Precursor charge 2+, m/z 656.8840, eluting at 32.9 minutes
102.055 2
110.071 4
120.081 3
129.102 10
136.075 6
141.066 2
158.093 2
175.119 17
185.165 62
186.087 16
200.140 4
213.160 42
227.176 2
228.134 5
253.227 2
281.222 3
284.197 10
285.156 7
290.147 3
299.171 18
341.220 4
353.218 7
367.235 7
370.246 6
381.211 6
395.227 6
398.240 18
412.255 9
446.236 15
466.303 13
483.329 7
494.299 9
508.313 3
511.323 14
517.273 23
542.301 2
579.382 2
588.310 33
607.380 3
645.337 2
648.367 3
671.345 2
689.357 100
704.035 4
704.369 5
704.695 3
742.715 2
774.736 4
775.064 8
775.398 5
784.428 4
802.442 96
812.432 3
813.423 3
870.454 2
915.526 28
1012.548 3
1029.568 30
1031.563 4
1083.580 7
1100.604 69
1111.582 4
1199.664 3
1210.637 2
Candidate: LVANLLTAAGVDR, 99%
Modified residues: none
Error: +1.8 ppm
Intensity explained: 85%
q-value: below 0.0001
Source protein: Ribose-phosphate pyrophosphokinase (prs, B2UL20)
Protein's organism: Akkermansia muciniphila
Fragment ions:
  175.12 y1
  290.15 y2
  446.24 y4
  517.27 y5
  588.31 y6
  689.36 y7
  802.44 y8
  915.53 y9
  1029.57 y10
  1100.60 y11
  1199.66 y12
  213.16 b2
  284.20 b3
  398.24 b4
  511.32 b5
  158.09 y1-NH3
  671.35 y7-H2O
  784.43 y8-H2O
  1012.55 y10-NH3
  1083.58 y11-NH3
  381.21 b4-NH3
  494.30 b5-NH3
  607.38 b6-NH3
  185.17 a2
  370.25 a4
  483.33 a5
  648.37 p-NH3²⁺
  186.09 int(AN)
  200.14 int(NL-CO)
  227.18 int(LL)
  228.13 int(NL)
  285.16 int(VAN)
  299.17 int(ANL)
  341.22 int(NLL)
  412.26 int(ANLL)

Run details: Source organism: Akkermansia muciniphila ATCC BAA-835. Sample conditions: strain: MucT (ATCC BAA-835); material: cells; medium: basal medium; treatment: vehicle control; time: 12 h. For digestion, trypsin was used. Acquired on Orbitrap Exploris 480 with HCD.